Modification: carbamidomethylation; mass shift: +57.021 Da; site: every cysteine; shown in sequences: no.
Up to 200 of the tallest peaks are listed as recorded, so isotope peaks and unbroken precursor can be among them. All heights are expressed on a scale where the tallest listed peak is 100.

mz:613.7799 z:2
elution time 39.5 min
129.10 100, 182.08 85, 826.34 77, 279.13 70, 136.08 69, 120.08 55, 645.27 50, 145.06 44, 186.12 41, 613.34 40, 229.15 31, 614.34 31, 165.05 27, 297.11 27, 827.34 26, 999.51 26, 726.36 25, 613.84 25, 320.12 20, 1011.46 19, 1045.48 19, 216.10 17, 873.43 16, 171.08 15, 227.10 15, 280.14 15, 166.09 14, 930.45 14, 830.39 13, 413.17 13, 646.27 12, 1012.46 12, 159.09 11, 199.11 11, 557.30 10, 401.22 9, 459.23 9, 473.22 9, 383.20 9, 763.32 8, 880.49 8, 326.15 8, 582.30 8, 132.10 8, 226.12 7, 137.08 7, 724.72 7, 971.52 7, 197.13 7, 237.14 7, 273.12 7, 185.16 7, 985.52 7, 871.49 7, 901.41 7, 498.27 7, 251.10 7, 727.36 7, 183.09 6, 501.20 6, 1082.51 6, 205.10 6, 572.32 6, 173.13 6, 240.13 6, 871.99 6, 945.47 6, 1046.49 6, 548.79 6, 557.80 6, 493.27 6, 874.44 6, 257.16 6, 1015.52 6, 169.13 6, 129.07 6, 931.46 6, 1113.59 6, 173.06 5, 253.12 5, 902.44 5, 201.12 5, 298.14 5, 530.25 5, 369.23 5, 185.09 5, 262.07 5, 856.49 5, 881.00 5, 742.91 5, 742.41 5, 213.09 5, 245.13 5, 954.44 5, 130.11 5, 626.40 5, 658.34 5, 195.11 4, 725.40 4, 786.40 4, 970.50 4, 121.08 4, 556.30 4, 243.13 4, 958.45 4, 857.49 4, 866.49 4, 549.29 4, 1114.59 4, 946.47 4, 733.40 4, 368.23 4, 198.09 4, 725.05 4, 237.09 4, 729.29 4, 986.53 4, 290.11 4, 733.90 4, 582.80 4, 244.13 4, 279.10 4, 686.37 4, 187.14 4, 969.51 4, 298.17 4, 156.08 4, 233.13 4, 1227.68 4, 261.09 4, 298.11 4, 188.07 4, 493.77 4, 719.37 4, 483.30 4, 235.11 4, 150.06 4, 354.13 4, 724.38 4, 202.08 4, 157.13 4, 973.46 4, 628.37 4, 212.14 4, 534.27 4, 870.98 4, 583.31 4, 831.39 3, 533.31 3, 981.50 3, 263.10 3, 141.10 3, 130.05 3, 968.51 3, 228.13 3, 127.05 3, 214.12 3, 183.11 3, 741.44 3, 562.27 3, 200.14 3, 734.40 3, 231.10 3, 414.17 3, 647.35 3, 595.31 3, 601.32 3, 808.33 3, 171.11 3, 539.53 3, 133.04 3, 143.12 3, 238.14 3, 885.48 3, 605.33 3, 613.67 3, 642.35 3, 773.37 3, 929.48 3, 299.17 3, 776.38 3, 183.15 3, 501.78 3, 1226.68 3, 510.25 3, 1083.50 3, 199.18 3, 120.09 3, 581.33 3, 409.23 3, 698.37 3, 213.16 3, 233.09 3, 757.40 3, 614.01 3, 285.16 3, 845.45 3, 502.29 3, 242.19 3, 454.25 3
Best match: SGAGKPPMFGDY 0.99
Molecular formula: C55H79N13O17S | Intensity explained: 39% | Backbone bonds with an ion: 10 of 11 | Order not fixed by the main ion series: S1-G2
Peak annotations:
- 182.08: y1
- 826.34: y7
- 136.08: immonium Y
- 120.08: immonium F
- 645.27: internal-PPMFGD
- 145.06: b2
- 297.11: y2
- 827.34: y7+i
- 726.36: b8
- 320.12: internal-FGD
- 1011.46: y9
- 1045.48: b11
- 216.10: b3
- 873.43: b9
- 930.45: b10
- 646.27: internal-PPMFGD+i
- 1012.46: y9+i
- 401.22: b5
- 473.22: internal-PPMF
- 383.20: b5-18
- 326.15: internal-PPM
- 137.08: immonium Y+i
- 273.12: b4
- 498.27: b6
- 727.36: b8+i
- 183.09: y1+i
- 501.20: y4
- 1046.49: b11+i
- 874.44: b9+i
- 257.16: internal-AGK
- 931.46: b10+i
- 954.44: y8
- 121.08: immonium F+i
- 198.09: b3-18
- 729.29: y6
- 279.10: y2-18
- 298.17: b7(2+)
- 298.11: y2+i
- 354.13: y3
- 127.05: b2-18
- 595.31: b7
- 808.33: y7-18

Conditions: The sample was obtained from Homo sapiens. The sample: strain: HEK 293T; extract: chymotrypsin digest. Protein digestion was performed with chymotrypsin. These are HCD spectra acquired on Q Exactive.